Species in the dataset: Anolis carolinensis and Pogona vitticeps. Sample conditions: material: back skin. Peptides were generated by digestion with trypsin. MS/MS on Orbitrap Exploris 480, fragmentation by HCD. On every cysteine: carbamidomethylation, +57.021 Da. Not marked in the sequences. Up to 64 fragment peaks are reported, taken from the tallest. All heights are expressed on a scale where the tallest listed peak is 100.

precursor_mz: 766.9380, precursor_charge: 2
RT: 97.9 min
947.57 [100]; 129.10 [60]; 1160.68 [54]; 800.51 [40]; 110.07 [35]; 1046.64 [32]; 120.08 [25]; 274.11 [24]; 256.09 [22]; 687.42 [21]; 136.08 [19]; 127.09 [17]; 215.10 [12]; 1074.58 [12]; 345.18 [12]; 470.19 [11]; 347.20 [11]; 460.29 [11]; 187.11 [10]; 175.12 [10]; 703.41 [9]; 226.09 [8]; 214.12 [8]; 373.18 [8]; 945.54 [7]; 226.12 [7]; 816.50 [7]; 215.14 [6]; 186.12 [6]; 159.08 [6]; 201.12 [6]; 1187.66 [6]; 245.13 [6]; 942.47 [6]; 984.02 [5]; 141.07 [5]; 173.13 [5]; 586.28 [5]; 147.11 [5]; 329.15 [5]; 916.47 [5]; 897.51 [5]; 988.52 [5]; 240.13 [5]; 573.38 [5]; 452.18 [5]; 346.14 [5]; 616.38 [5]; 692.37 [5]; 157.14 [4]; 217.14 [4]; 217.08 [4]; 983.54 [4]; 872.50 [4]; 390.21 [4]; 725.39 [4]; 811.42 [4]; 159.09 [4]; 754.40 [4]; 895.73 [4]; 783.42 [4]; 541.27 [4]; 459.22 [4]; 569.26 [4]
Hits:
* GTDVNVFINILATR: 0.90
Modified residues: none
Theoretical neutral mass: 1531.8358 Da
Intensity explained: 57%
Taxon: Pogona vitticeps
Order not shown by the fragments: G1-T2, A12-T13
Peak annotations:
y1 175.12
y3 347.20
y4 460.29
y5 573.38
y6 687.42
y7 800.51
y8 947.57
y9 1046.64
y10 1160.68
b2 159.08
b3 274.11
b6 586.28
b2-H2O 141.07
b3-H2O 256.09
b5-NH3 470.19
b6-NH3 569.26
b9-H2O 942.47
internal-VN-CO 186.12
internal-DV-CO 187.11
internal-VN 214.12
internal-DV 215.10
internal-TD 217.08
internal-DVN 329.15
imm. F 120.08